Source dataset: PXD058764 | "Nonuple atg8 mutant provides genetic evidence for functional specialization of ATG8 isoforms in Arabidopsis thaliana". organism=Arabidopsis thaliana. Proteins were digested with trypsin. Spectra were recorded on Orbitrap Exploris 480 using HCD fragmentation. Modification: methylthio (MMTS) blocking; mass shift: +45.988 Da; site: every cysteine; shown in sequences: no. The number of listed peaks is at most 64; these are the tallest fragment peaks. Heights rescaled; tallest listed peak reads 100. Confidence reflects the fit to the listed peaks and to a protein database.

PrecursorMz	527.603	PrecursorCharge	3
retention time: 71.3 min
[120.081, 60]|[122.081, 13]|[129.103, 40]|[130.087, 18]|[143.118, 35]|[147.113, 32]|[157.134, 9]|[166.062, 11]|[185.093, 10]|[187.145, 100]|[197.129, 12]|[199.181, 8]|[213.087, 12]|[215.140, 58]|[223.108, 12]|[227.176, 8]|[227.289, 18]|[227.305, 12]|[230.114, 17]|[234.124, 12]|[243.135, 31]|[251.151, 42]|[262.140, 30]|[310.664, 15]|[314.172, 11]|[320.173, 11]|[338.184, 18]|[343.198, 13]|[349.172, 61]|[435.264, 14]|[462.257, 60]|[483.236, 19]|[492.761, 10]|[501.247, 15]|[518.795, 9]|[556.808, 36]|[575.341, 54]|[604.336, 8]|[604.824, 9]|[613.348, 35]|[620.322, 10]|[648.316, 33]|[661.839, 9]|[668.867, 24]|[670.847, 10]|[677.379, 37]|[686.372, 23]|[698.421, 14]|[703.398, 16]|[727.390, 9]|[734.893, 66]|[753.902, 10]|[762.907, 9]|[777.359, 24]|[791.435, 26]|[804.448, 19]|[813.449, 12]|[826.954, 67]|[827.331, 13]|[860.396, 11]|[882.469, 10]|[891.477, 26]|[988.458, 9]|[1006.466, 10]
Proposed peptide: LHSYFETQLLSDK - almost certain
Modified residues: none
Molecular formula: C72H109N17O23
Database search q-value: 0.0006
Residues the ladder does not order: L1-H2
Ion assignments: immonium F at 120.081, y1-H2O at 129.103, y1-NH3 at 130.087, y1 at 147.113, b2 at 251.151, y2 at 262.140, b3-H2O at 320.173, b3 at 338.184, y6-H2O^2 at 343.198, y3 at 349.172, y4 at 462.257, b4-H2O at 483.236, b4 at 501.247, y5 at 575.341, a5 at 620.322, b5 at 648.316, y6-NH3 at 686.372, y6 at 703.398, b6 at 777.359, y7 at 804.448, b7-H2O at 860.396, b8-H2O at 988.458, b8 at 1006.466